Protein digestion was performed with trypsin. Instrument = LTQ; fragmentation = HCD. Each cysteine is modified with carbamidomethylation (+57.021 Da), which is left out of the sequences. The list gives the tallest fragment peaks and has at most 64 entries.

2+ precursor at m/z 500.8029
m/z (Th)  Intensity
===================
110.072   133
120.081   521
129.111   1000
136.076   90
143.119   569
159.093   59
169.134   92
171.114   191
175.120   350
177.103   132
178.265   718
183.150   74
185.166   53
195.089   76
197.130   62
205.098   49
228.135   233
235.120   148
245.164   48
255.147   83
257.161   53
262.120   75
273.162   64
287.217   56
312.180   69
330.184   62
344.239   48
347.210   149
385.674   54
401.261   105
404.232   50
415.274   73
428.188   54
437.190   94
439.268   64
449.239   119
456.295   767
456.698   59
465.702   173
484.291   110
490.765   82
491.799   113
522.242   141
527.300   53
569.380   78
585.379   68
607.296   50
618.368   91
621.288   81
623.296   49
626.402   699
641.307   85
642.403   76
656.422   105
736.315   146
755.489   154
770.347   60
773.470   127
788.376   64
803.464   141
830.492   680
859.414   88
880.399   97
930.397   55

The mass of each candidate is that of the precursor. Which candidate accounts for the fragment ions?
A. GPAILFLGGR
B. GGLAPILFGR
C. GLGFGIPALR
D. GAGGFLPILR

GLGFGIPALR, candidate C. Count the b and y ions that match: 1 for A, 3 for B, 8 for C and 1 for D.

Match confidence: firm, 99%
Fragment ions: y4 (456.295) | y6 (626.402) | y8 (830.492) | a2 (143.119) | imm. F (120.081) | y1 (175.120) | b3 (228.135) | b2 (171.114) | int(GF-CO) (177.103) | y7 (773.470) | prec-H2O^2+ (491.799) | y5 (569.380) | int(GFG) (262.120) | y4-NH3 (439.268) | b6-H2O (527.300) | int(GF) (205.098)